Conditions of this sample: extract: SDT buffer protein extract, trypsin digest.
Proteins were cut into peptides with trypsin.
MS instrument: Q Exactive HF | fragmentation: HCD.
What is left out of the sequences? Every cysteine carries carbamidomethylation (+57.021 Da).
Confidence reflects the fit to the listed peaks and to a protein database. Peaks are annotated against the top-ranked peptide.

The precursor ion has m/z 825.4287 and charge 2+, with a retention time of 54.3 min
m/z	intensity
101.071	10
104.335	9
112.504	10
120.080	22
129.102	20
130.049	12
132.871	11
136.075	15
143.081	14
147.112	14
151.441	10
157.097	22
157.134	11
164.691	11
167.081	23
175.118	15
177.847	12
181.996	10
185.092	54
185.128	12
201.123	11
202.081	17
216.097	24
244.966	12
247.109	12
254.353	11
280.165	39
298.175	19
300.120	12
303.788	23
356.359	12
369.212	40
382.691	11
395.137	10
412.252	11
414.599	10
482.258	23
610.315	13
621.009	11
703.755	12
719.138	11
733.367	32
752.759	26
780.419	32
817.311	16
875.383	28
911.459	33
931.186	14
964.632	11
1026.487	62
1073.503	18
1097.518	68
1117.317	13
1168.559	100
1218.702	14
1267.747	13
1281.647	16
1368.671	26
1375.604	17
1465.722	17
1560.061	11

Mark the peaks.
imm. Q (101.071); y_1-H2O (129.102); imm. Y (136.075); int AA (143.081); y_1 (147.112); int PS-CO (157.097); a_2 (157.134); int PS-H2O (167.081); int PS (185.092); b_2 (185.128); int SI (201.123); int PSI-H2O (280.165); int PSI (298.175); b_4 (369.212); y_4 (482.258); y_5 (610.315); y_14^2 (733.367); y_7 (780.419); y_8 (911.459); y_9 (1026.487); y_10 (1097.518); y_11 (1168.559); y_12 (1281.647); y_13 (1368.671); y_14 (1465.722)

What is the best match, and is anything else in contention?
{"IAPSIAADMGLQTAYK": 0.99}

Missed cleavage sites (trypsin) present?
Missed sites: 0.

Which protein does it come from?
A disintegrin and metalloproteinase with thrombospondin motifs 18-like (LOC116295494, A0A6P8HS17, Actinia tenebrosa), residues 366 to 381.

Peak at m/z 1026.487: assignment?
m/z 1026.487 = y_9; the last 9 residues (DMGLQTAYK), charge 1+.